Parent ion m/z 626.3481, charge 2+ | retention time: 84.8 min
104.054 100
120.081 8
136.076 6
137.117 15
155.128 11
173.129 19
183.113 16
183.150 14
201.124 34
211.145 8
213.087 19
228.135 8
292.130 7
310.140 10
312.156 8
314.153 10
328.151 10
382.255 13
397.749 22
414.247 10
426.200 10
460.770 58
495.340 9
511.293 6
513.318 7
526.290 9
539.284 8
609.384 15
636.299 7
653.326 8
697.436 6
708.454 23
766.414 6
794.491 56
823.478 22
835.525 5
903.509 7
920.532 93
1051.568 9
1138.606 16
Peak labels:
155.128	y1
382.255	y3
495.340	y4
609.384	y5
708.454	y6
823.478	y7
920.532	y8
460.770	y8 2+
1051.568	y9
526.290	y9 2+
1138.606	y10
201.124	b2
137.117	y1-H2O
903.509	y8-NH3
183.113	b2-H2O
314.153	b3-H2O
173.129	a2
213.087	int. PD
228.135	int. NL
312.156	int. PDV
426.200	int. PDVN
539.284	int. PDVNL
653.326	int. PDVNLN
104.054	immonium M
Peptide call: ISMPDVNLNLK[+8.0142] - firm, 99%
PTMs: a heavy SILAC label on K11; Formula: C48[13C]6H94N12[15N]2O17S; Calculated mass: 1250.6784 Da; Precursor error: +2.6 ppm; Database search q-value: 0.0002; Protein match: Neuroblast differentiation-associated protein AHNAK (AHNAK, Q09666); Neutral mass: 1250.682 Da

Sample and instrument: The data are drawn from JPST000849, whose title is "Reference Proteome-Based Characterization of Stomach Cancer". The sample material stems from Homo sapiens. The protease here was trypsin. The mass spectrometer used was Q Exactive, with HCD as the fragmentation method.